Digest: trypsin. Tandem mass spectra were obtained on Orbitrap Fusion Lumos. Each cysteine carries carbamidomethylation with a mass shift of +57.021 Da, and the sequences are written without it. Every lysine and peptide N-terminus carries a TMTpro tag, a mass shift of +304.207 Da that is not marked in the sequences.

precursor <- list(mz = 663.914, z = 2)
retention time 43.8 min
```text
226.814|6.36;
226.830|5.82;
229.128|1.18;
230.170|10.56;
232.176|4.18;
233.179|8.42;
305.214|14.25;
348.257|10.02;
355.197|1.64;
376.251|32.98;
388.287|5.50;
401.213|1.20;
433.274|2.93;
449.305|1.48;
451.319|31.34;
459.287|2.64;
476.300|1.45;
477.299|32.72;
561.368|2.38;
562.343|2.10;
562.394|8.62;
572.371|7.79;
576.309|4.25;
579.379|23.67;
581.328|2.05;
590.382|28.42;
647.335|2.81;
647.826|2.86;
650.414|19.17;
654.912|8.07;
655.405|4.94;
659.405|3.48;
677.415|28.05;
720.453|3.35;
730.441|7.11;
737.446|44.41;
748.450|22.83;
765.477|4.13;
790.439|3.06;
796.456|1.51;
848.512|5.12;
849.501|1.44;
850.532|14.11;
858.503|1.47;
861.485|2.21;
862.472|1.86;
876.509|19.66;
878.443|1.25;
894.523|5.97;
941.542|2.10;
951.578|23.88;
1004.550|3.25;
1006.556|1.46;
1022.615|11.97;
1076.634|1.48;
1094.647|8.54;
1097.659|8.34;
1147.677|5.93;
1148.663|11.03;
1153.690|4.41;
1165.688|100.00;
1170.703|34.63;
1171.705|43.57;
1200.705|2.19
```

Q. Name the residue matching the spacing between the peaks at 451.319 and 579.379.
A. With a residue mass of 128.059, glutamine (Q) matches the gap of 128.060.

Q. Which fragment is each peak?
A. 451.319 y1, 579.379 y2, 650.414 y3, 737.446 y4, 850.532 y5, 951.578 y6, 376.251 b1, 477.299 b2, 590.382 b3, 677.415 b4, 748.450 b5, 876.509 b6, 561.368 y2-H2O, 459.287 b2-H2O, 572.371 b3-H2O, 659.405 b4-H2O, 730.441 b5-H2O, 858.503 b6-H2O, 348.257 a1, 449.305 a2, 720.453 a5, 848.512 a6, 654.912 parent-H2O²⁺, 655.405 parent-NH3²⁺, 305.214 tag ion

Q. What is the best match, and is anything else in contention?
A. ATISAQK
How sure: firm

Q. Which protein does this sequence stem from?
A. Competence protein ComL (comL, Q6MRG1), residues 207 to 213.

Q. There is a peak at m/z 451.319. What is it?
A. For m/z 451.319, the assignment is y1: the last residue (K), charge 1+.